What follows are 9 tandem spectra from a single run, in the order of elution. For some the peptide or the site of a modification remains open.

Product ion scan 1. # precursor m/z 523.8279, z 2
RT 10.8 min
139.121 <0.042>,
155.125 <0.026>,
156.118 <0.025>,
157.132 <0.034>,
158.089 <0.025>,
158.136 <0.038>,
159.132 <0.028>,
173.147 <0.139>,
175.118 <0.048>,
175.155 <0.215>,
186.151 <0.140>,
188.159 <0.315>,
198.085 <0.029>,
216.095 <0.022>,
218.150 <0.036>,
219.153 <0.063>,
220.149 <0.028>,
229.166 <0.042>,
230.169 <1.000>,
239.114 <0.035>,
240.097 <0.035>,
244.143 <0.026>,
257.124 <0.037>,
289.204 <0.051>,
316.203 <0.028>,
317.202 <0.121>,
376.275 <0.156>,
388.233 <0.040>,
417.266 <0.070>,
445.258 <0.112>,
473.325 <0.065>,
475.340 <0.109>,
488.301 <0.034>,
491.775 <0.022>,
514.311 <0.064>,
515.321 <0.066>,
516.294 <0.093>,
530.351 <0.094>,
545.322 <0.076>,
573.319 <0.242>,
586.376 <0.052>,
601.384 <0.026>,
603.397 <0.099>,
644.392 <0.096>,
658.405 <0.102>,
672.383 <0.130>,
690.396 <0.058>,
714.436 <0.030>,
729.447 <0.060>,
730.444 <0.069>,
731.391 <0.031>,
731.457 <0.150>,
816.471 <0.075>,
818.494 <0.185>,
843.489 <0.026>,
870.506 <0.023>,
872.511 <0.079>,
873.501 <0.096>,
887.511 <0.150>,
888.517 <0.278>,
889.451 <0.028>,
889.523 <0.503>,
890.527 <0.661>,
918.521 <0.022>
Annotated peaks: 230.169: intact tag, 573.319: b_5, 376.275: y_1, 317.202: b_1, 445.258: b_3, 658.405: y_5, 530.351: y_3, 516.294: b_4, 545.322: a_5, 417.266: a_3, 730.444: y_6+i, 473.325: y_2, 514.311: precursor-H2O^2, 729.447: y_6, 289.204: a_1, 388.233: b_2, 488.301: a_4, 601.384: y_4
Top hit: [TMT6plex]-SAGAGPK[TMT6plex] as its M+1 isotope
Probability correct: 99%

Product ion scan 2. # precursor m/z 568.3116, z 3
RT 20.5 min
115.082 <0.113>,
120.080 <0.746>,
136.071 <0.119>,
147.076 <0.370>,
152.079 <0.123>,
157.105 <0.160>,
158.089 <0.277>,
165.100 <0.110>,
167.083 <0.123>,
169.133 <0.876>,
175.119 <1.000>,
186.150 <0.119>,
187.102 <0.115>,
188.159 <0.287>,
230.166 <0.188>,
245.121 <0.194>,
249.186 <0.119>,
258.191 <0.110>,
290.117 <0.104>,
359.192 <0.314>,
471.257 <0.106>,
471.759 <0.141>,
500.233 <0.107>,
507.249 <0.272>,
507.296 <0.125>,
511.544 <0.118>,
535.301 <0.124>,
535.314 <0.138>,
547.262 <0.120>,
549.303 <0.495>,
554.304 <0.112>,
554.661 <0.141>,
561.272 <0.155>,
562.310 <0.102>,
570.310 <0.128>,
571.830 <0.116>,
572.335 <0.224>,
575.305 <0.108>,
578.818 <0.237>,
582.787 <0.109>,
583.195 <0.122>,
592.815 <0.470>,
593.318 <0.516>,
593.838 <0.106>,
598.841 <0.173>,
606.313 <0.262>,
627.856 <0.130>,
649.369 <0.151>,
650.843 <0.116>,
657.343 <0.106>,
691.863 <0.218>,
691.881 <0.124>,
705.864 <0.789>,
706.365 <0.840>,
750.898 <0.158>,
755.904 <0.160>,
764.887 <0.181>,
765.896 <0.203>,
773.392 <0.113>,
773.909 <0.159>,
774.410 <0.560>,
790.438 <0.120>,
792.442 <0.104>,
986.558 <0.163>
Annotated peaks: 175.119: y_1, 549.303: b_8^2, 359.192: b_4^2, 158.089: y_1-NH3, 507.249: y_5, 606.313: y_6, 245.121: y_2-NH3, 598.841: b_9^2, 986.558: y_10, 755.904: b_13-H2O^2, 561.272: b_3, 649.369: b_10^2, 790.438: y_8, 571.830: y_11^2, 562.310: precursor-H2O^3
Top hit: [TMT6plex]-SEDRPVALVTGSSR
Probability correct: 99%
Protein: 3-oxoacyl-[acyl-carrier-protein] reductase (HaLaN_12876, A0A699Z1P2)
Location: 33-46
Peptide ends: one end was not made by the enzyme

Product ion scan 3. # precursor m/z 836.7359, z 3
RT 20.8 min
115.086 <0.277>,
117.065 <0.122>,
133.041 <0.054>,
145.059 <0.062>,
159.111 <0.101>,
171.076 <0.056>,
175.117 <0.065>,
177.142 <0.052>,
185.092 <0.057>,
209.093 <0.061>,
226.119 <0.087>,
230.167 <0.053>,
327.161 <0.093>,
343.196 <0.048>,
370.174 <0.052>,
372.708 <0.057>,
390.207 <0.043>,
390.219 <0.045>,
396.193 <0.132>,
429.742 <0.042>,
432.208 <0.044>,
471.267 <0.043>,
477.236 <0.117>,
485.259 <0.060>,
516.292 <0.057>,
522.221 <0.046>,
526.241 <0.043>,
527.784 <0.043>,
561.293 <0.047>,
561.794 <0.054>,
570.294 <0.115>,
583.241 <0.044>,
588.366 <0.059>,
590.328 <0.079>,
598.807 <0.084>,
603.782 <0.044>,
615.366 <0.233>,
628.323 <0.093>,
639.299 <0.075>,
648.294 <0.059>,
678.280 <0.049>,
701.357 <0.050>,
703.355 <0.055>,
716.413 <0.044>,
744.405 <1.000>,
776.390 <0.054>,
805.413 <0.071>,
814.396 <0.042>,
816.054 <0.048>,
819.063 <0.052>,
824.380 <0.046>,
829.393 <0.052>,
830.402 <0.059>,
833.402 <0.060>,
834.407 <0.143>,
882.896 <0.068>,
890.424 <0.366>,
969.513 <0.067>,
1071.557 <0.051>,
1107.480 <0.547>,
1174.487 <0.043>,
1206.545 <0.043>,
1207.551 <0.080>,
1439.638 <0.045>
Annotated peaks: 744.405: b_6, 615.366: b_5, 834.407: y_9+i, 477.236: y_5, 590.328: y_6, 969.513: b_8, 175.117: y_1, 833.402: y_9, 830.402: precursor-H2O^3, 516.292: b_4, 133.041: immonium C(cam), 776.390: y_8, 230.167: intact tag, 701.357: y_7-H2O, 716.413: a_6, 390.207: y_4
Top hit: [TMT6plex]-GTAGVEPQTSGGVGC[Carbamidomethyl]SGGELSSGAR as its M+1 isotope
Probability correct: 90%
Protein: AB hydrolase-1 domain-containing protein (HaLaN_15228, A0A699Z741)
Location: 199-223

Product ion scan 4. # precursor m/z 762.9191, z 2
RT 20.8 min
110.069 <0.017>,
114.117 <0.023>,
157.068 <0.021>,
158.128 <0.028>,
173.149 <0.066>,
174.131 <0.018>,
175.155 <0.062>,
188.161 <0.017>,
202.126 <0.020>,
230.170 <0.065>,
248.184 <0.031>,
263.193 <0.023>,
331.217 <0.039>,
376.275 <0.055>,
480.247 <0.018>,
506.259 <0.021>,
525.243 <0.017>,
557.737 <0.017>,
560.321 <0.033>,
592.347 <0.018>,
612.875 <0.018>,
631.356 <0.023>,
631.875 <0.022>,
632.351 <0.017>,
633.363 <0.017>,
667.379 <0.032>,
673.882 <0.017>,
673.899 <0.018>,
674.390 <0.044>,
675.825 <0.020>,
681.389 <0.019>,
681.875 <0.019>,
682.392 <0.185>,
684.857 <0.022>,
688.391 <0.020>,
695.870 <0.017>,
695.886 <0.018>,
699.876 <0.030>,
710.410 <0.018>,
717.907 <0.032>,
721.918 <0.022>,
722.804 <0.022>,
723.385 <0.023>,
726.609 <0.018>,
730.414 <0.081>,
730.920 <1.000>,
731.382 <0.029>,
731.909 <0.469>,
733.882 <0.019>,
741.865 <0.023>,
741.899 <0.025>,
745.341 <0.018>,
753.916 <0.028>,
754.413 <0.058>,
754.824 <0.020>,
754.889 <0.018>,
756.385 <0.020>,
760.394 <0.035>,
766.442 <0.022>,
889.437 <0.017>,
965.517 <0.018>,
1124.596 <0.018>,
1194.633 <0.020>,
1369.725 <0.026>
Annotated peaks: 730.920: precursor-CH4SO^2, 230.170: intact tag, 754.413: precursor-NH3^2, 376.275: y_1, 331.217: b_1, 760.394: b_6, 560.321: b_4, 753.916: precursor-H2O^2, 631.356: b_5, 1194.633: y_9, 965.517: y_6, 889.437: b_7
Top hit: [TMT6plex]-TAGTAEEM[Oxidation]LK[TMT6plex]
Probability correct: 70%

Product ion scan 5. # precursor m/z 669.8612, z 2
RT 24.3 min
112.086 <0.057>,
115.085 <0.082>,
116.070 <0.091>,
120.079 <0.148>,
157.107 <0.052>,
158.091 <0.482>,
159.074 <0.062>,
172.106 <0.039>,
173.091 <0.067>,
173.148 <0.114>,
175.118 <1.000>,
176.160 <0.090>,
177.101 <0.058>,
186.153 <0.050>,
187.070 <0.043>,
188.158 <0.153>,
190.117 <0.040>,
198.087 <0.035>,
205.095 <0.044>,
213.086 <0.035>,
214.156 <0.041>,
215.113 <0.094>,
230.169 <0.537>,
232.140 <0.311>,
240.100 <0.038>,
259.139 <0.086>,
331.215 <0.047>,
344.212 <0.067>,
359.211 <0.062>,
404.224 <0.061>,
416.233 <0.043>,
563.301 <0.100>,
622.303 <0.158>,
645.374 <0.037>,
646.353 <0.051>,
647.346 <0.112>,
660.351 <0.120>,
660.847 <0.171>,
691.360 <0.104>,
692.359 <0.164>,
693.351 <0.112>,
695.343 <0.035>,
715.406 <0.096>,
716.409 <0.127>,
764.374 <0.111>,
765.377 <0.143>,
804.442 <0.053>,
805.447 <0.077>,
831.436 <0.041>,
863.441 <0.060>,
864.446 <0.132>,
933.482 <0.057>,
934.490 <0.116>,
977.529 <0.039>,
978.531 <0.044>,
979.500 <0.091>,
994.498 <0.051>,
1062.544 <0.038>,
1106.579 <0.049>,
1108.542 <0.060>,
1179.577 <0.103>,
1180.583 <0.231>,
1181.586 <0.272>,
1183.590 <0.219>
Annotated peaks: 175.118: y_1, 230.169: intact tag, 158.091: y_1-NH3, 692.359: b_4+i, 120.079: immonium F, 934.490: b_6+i, 691.360: b_4, 563.301: b_3, 259.139: y_2-NH3, 805.447: b_5+i, 359.211: b_1, 404.224: y_3, 933.482: b_6, 112.086: immonium R-NH3, 804.442: b_5, 157.107: y_1-H2O, 646.353: y_5, 331.215: a_1, 416.233: b_2
Top hit: [TMT6plex]-EGFQIEQTR as its M+2 isotope
Probability correct: 99%

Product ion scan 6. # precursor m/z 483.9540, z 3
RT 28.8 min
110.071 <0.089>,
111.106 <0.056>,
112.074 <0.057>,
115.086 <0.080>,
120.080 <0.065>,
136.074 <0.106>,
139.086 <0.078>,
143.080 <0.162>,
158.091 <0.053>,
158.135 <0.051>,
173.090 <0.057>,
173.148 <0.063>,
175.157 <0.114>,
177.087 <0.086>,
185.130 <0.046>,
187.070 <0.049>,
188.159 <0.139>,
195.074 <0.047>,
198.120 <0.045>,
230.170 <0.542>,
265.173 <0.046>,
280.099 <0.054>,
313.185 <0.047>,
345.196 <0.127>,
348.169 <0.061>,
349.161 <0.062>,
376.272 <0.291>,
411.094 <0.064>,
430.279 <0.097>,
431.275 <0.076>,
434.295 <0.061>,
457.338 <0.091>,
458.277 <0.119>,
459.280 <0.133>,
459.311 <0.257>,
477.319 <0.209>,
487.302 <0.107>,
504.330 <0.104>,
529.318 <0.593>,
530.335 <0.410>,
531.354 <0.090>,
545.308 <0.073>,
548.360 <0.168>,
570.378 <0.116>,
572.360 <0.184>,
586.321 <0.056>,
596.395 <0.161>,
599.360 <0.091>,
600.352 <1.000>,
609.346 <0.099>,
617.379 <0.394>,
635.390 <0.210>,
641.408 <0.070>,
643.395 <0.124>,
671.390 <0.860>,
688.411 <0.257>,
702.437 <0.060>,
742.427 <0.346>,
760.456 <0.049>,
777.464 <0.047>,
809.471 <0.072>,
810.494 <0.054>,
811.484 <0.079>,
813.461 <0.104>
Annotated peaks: 600.352: b_4, 671.390: b_5, 529.318: b_3, 230.170: intact tag, 617.379: y_4-H2O, 742.427: b_6, 376.272: y_1, 459.311: y_2-H2O, 688.411: y_5-H2O, 635.390: y_4, 477.319: y_2, 572.360: a_4, 548.360: y_3, 143.080: internal AA, 345.196: b_1, 643.395: a_5, 458.277: b_2, 813.461: b_7, 430.279: a_2, 115.086: internal AA-CO, 173.090: internal AT, 777.464: y_6, 185.130: internal LA
Top hit: [TMT6plex]-DLAAAAASATK[TMT6plex] as its M+2 isotope
Probability correct: 99%

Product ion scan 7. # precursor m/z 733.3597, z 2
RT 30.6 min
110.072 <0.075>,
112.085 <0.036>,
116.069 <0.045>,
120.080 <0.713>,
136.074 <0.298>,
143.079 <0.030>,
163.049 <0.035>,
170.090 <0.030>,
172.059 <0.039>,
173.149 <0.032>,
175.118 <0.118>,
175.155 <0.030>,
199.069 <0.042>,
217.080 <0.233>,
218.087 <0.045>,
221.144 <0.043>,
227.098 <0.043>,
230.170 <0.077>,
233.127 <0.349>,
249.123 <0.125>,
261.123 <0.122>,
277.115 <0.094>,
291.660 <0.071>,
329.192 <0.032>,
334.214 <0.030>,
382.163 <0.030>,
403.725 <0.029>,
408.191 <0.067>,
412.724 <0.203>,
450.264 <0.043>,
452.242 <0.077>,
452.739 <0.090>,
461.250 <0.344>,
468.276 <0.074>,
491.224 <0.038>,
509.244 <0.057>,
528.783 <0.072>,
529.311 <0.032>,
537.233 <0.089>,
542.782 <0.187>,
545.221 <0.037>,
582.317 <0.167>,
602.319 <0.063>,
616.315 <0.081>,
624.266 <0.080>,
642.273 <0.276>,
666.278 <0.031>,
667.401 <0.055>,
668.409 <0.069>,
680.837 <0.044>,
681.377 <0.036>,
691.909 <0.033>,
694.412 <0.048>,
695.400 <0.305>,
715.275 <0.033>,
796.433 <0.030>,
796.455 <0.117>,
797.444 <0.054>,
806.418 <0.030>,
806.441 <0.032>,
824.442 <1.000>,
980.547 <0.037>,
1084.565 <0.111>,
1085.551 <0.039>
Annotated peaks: 824.442: b_5, 120.080: immonium F, 233.127: internal PY-CO, 461.250: b_6^2, 695.400: b_4, 136.074: immonium Y, 642.273: y_5, 217.080: y_2-H2O, 412.724: b_5^2, 542.782: b_7^2, 582.317: b_3, 249.123: internal FE-CO, 261.123: internal PY, 1084.565: b_7, 277.115: internal FE, 452.739: b_6-NH3^2, 537.233: internal EPYF, 616.315: b_8^2, 624.266: y_5-H2O, 230.170: intact tag, 452.242: b_6-H2O^2, 110.072: immonium H, 468.276: b_2, 408.191: internal PYF, 667.401: a_4, 680.837: b_9^2, 450.264: b_2-H2O, 545.221: y_4, 382.163: y_3
Top hit: [TMT6plex]-THNLEPYFES
Probability correct: 99%
Protein: Keratin, type II cytoskeletal 1 (KRT1, P04264)
Location: 224-233
Peptide ends: one end was not made by the enzyme

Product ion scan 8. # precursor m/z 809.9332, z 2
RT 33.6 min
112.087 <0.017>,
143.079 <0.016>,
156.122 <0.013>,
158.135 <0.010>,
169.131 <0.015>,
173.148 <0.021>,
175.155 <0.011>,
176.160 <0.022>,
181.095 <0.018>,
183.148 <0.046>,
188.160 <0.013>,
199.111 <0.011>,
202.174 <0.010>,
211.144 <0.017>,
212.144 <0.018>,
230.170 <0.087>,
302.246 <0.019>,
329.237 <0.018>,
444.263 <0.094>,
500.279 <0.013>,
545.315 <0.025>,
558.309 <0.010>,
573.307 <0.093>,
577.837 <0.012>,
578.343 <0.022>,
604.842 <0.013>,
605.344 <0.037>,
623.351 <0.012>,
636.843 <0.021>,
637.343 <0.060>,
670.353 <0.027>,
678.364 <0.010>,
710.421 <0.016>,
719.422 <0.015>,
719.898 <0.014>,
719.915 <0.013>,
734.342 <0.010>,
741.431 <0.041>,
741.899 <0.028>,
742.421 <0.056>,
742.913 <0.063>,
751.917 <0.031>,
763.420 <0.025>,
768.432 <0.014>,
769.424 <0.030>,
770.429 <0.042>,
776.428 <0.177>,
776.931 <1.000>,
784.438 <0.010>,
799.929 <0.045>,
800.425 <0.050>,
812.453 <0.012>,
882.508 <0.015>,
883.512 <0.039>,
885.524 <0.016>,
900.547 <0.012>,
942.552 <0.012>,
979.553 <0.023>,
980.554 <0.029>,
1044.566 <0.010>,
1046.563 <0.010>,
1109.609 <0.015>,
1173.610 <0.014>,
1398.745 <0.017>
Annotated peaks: 776.931: precursor-CH4SO^2+i, 776.428: precursor-CH4SO^2, 444.263: b_2, 573.307: b_3, 230.170: intact tag, 637.343: b_9^2+i, 770.429: b_5+i, 741.431: a_5, 883.512: b_6+i, 769.424: b_5, 980.554: y_9-CH4SO+i, 741.899: b_11^2, 670.353: b_4, 545.315: a_3, 979.553: y_9-CH4SO, 636.843: b_9^2, 329.237: b_1, 112.087: immonium R-NH3, 882.508: b_6, 500.279: y_4, 734.342: y_6
Top hit: [TMT6plex]-VDEPVLSM[Oxidation]RPLD as its M+3 isotope
Probability correct: 99%

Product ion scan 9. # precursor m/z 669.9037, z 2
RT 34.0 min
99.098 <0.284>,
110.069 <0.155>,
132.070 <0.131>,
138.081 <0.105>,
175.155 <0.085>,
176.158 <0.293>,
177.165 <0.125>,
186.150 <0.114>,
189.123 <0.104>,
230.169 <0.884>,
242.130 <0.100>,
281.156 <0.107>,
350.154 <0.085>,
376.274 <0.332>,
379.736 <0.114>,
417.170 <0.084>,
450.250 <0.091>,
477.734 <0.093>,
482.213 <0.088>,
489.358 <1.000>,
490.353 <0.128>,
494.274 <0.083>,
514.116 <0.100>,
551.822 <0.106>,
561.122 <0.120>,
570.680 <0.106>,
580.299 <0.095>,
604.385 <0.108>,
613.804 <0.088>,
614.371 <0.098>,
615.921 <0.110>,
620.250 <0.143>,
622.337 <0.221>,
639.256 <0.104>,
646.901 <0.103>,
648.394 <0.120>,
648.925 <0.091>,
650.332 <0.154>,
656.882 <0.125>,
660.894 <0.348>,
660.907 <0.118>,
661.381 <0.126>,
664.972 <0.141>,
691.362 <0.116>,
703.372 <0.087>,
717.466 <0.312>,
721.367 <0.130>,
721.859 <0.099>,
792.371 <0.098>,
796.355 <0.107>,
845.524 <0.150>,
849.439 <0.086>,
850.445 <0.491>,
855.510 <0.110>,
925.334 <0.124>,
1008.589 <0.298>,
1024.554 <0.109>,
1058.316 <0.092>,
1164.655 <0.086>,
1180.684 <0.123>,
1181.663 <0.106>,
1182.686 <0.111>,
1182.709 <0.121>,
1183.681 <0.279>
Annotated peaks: 489.358: y_2, 230.169: intact tag, 850.445: b_5, 660.894: precursor-H2O^2, 376.274: y_1, 717.466: y_4, 1008.589: y_6, 622.337: b_3, 845.524: y_5, 661.381: precursor-NH3^2, 604.385: y_3, 494.274: b_2
Top hit: [TMT6plex]-TYQIDLK[TMT6plex]
Probability correct: 99%
Protein: Uncharacterized protein (HaLaN_27994, A0A6A0A9D6)
Location: 382-388
Peptide ends: one end was not made by the enzyme

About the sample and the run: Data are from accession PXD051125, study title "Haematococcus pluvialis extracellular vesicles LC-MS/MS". The study profiles the proteins of extracellular vesicles isolated from the culture medium of the microalga Haematococcus pluvialis at three growth stages (green vegetative motile, green nonmotile, red nonmotile cyst), grown under high light and sodium acetate stress. Two biological replicates per stage were TMT-labelled, pooled, and fractionated by HPLC before LC-MS/MS. Conditions of this sample: organism: Haematococcus pluvialis; material: extracellular vesicles from culture medium; treatment: high light (350 µmol/m2/s) and sodium acetate (45 mM) stress; extract: exosome protein extraction kit, tryptic peptides; method: TMT labelling, HPLC fractionation, LC-MS/MS. enzyme=trypsin.